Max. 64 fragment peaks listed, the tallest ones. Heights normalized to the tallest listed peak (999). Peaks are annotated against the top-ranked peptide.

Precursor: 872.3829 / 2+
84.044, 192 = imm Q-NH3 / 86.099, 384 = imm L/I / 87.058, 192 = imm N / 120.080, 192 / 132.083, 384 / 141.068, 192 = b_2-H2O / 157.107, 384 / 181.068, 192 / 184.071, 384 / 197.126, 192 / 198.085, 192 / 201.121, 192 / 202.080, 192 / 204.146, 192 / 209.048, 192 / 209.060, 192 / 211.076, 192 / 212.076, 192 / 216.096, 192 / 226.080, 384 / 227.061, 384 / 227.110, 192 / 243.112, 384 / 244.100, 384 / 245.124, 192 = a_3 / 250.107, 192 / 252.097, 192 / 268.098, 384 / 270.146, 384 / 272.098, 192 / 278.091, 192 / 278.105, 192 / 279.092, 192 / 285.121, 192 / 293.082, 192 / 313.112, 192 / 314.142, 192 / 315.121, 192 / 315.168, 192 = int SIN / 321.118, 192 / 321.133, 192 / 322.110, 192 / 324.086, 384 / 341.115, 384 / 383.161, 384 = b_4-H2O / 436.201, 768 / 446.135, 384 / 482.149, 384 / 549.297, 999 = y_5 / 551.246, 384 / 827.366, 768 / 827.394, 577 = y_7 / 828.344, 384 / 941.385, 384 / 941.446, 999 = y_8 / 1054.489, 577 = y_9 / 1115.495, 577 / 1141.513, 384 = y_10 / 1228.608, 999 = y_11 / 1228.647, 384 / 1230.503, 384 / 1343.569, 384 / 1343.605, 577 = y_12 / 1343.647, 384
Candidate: GTNQDSSINYDSSSRL 0.90
Modified residues: none
Calculated mass: 1742.7707 Da
Error: -11.2 ppm
Intensity explained: 31%
Cleavages seen: 7 of 15
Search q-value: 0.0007
Residues the ladder does not order: G1-Q4, Y10-D11, S12-L16

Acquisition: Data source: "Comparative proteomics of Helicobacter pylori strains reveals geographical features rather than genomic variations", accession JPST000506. Digestion of the proteins employed trypsin.